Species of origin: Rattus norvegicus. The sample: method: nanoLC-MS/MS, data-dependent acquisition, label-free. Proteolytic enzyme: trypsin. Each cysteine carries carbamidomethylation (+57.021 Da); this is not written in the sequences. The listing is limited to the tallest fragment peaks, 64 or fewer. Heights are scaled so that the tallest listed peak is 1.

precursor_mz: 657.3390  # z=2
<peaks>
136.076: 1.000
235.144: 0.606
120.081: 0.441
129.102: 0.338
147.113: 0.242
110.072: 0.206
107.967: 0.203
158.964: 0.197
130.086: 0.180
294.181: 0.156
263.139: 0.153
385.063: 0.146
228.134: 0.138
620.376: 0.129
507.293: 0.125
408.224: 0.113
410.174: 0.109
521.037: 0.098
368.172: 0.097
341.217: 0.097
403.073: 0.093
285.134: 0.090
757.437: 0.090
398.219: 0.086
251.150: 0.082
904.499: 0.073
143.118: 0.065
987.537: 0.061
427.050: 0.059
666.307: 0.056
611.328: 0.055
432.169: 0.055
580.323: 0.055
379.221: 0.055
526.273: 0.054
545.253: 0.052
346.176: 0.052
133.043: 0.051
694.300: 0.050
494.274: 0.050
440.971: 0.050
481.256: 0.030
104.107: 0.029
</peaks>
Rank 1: YVM[+15.9949]FHLVNFK
Reliability: 99%
Molecular formula: C64H92N14O14S | Theoretical neutral mass: 1312.6638 Da | Error: -0.3 ppm | Cleavages seen: 8 of 9 | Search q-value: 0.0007
Fragment annotation: Imm-Y (136.076); a_2 (235.144); Imm-F (120.081); y_1-H2O (129.102); y_1 (147.113); Imm-H (110.072); y_1-NH3 (130.086); y_2 (294.181); b_2 (263.139); y_5 (620.376); y_4 (507.293); y_3 (408.224); b_3 (410.174); FH internal (285.134); y_6 (757.437); FHL internal (398.219); HL internal (251.150); y_7 (904.499); y_8-CH4SO (987.537); a_5 (666.307); M[+15.9949]FH internal (432.169); y_6++ (379.221); y_8++ (526.273); M[+15.9949]FHL internal (545.253); b_3-CH4SO (346.176); b_5 (694.300); y_8-CH4SO++ (494.274)